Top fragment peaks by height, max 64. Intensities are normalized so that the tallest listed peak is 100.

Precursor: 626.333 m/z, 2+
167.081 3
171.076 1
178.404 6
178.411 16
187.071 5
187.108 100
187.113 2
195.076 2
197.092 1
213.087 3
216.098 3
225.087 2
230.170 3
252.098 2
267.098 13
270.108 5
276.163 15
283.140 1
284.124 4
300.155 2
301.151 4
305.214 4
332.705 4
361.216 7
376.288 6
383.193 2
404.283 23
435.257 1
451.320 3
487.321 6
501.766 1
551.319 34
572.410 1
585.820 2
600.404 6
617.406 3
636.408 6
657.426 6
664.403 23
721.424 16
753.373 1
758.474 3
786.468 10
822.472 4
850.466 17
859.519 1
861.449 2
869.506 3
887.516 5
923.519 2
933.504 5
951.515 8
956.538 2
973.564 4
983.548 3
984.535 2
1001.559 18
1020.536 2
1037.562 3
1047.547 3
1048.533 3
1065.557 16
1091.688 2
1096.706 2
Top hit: [TMTpro]-VM[Oxidation]LGETNPA
Estimated probability: 99%
Next best: none found
Modifications: a TMTpro tag on the N-terminus and oxidation on M2; Molecular formula: C47[13C]7H91N11[15N]2O18S; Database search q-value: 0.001; Measured neutral mass: 1250.651 Da; Specificity: one end was not made by the enzyme; Residues whose order the peaks leave open: P8-A9
Annotated peaks: int. GE at 187.071 | y2 at 187.108 | int. TN at 216.098 | y3-H2O at 283.140 | y3-NH3 at 284.124 | int. LGE at 300.155 | y3 at 301.151 | tag ion at 305.214 | a1 at 376.288 | b1 at 404.283 | b2-CH4SO at 487.321 | b2 at 551.319 | b3-CH4SO at 600.404 | a3 at 636.408 | b4-CH4SO at 657.426 | b3 at 664.403 | b4 at 721.424 | b5-CH4SO at 786.468 | a5 at 822.472 | b5 at 850.466 | b6-CH4SO at 887.516 | a6 at 923.519 | b6-H2O at 933.504 | b6 at 951.515 | b7-CH4SO at 1001.559 | a7 at 1037.562 | b7-H2O at 1047.547 | b7-NH3 at 1048.533 | b7 at 1065.557

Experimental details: The sample was prepared from Homo sapiens. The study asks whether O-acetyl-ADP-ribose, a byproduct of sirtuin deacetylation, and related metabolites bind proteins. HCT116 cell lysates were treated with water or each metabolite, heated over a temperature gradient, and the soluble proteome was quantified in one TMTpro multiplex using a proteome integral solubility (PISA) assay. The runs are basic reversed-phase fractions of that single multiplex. Experimental condition: strain: HCT116; material: cell lysate; extract: soluble fraction after 48-58 °C heat gradient; multiplexed treatments: water control, O-acetyl-ADP-ribose, ADP-ribose, nicotinamide, NAD, AMP (1 mM each). Digest: trypsin. Acquisition: HCD on Orbitrap Fusion Lumos.